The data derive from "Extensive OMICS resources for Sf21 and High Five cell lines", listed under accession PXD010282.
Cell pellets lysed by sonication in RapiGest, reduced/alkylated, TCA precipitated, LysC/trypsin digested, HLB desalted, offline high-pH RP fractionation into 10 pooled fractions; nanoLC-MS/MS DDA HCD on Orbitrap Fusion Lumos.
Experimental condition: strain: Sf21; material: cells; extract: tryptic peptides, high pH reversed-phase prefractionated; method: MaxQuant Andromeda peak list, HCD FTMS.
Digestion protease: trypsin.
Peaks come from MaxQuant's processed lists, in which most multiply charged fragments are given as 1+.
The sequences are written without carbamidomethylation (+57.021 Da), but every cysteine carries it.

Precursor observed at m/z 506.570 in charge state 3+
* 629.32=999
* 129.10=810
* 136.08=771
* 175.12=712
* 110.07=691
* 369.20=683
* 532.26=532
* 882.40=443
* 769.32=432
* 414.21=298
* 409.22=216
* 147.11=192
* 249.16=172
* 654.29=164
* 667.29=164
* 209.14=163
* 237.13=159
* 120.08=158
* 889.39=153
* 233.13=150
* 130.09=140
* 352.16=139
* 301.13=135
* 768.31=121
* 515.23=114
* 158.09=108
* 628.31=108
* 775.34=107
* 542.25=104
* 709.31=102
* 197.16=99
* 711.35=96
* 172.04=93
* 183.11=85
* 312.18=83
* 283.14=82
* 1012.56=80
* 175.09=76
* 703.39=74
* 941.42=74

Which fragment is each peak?
110.07 -> imm(H), 136.08 -> imm(Y), 158.09 -> y1-NH3, 175.12 -> y1, 209.14 -> internal HV-CO, 237.13 -> internal HV, 249.16 -> a2, 301.13 -> internal YH, 312.18 -> y2, 352.16 -> internal HVD, 369.20 -> y3, 414.21 -> b3, 515.23 -> internal YHVD, 532.26 -> y4, 628.31 -> b5, 629.32 -> y5, 711.35 -> b6-CH4SO, 889.39 -> b7, 941.42 -> y8-CH4SO

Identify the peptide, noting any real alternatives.
LYHVDM(+15.99)NPYGHR
Estimated probability: 0.99

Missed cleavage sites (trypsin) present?
The peptide contains none.

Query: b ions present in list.
b3, b5 and b7.